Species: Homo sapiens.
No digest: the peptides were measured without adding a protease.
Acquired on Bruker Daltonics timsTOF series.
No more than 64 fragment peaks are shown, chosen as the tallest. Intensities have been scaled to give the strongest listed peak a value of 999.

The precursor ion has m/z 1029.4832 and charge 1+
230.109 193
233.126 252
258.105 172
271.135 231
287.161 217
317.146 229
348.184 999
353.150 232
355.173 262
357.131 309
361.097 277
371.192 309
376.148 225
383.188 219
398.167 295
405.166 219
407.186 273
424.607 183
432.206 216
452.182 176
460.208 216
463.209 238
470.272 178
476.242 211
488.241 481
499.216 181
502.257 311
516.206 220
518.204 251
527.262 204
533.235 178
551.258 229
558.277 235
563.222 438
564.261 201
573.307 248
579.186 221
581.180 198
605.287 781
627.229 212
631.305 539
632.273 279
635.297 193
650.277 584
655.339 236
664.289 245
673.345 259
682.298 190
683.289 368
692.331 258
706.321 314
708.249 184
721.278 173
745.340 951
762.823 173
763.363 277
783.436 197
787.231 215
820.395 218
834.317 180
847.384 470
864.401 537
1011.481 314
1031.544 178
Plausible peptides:
#1 AYIQESATF (99%)
Modifications: none
Formula: C47H68N10O16
Calculated mass: 1028.4815 Da
Protein: Mitofusin-2 (MFN2, O95140)
Location: 48-56
Measured neutral mass: 1028.476 Da
Marked peaks:
682.298  y6
348.184  b3
476.242  b4
605.287  b5
692.331  b6
763.363  b7
864.401  b8
407.186  y4-18
664.289  y6-18
745.340  b7-18
847.384  b8-17
1011.481  precursor-18
371.192  internal IQE